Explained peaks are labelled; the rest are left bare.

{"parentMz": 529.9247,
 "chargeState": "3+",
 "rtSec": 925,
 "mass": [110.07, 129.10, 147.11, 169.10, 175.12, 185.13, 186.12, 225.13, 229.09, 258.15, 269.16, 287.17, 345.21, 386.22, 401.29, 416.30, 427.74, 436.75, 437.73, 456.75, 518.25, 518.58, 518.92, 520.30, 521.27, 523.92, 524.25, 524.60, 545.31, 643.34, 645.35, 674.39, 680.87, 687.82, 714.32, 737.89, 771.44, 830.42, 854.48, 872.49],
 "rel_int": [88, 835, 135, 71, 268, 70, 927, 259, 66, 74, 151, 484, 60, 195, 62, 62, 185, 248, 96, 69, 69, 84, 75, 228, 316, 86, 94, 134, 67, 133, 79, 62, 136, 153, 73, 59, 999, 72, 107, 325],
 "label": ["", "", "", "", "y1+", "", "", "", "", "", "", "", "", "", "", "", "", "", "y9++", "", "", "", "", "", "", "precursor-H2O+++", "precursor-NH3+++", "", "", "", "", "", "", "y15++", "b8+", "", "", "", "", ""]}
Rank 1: GRGGGAEEATEAGRGGR
Match confidence: tentative, 60%
Other contenders: other, tentative, 40%
Neutral mass: 1586.752 Da

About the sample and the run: The sample derives from Homo sapiens. Sample details: strain: HEK293; material: cell lysate; extract: GFP-Trap affinity pull-down. Digestion enzyme: trypsin. The spectra come from Q Exactive HF-X, and fragmentation was by HCD.